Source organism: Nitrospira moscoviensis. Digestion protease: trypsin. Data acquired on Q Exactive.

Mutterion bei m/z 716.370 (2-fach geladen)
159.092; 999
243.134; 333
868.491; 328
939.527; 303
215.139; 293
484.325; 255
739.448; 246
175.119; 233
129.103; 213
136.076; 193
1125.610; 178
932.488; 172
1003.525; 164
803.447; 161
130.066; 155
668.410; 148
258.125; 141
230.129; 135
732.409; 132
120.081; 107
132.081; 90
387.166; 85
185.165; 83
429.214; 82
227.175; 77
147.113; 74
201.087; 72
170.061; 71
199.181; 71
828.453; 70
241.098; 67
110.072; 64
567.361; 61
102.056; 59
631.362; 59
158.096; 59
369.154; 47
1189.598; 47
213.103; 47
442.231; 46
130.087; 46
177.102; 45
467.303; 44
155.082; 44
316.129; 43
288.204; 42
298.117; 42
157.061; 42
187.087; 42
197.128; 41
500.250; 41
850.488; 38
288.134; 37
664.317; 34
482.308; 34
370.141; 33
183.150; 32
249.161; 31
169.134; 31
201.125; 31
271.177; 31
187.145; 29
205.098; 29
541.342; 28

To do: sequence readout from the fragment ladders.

The precursor has m/z 716.370 and charge 2+, which gives a neutral mass of 1430.725 Da.

y ladder (C-terminus first), start = water + proton (19.018):
y1 175.119: +156.101 = R
y2 288.204: +113.085 = L/I
y4 484.325: +196.121 = possibly P + V
y5 631.362: +147.037 = M(+15.99)
y6 732.409: +101.047 = T
y7 803.447: +71.038 = A
y8 932.488: +129.041 = E
y9 1003.525: +71.037 = A
y10 1189.598: +186.073 = W
From the final y ion to the full peptide (MH+): 242.13 = possibly E + L/I, or K + N

The b series goes from the N-terminus, and its starting value is a proton (1.007):
b2 243.134: +242.127 = possibly E + L/I, or K + N
b3 429.214: +186.080 = W
b4 500.250: +71.036 = A

What the steps support is <242.127>WAEATM(+15.99)<196.121>LR; they leave the rest open. Read L as L or I.

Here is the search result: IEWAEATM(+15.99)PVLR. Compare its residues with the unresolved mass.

IE weighs 242.127, for the gap of 242.127.
PV weighs 196.121, for the gap of 196.121.
Total: 1430.723 Da calculated, 1430.725 Da from the precursor.

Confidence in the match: firm, 99%
Peaks accounted for:
mz,ion
175.12,y1
288.20,y2
484.33,y4
631.36,y5
732.41,y6
803.45,y7
932.49,y8
1003.53,y9
1189.60,y10
243.13,b2
429.21,b3
500.25,b4
271.18,y2-NH3
467.30,y4-NH3
567.36,y5-CH4SO
668.41,y6-CH4SO
739.45,y7-CH4SO
868.49,y8-CH4SO
939.53,y9-CH4SO
1125.61,y10-CH4SO
215.14,a2
169.13,int. PV-CO
197.13,int. PV
201.09,int. AE
230.13,int. WA-CO
258.13,int. WA
288.13,int. EW-CO
298.12,int. EW-H2O
316.13,int. EW
369.15,int. EWA-H2O
387.17,int. EWA
102.06,imm E
159.09,imm W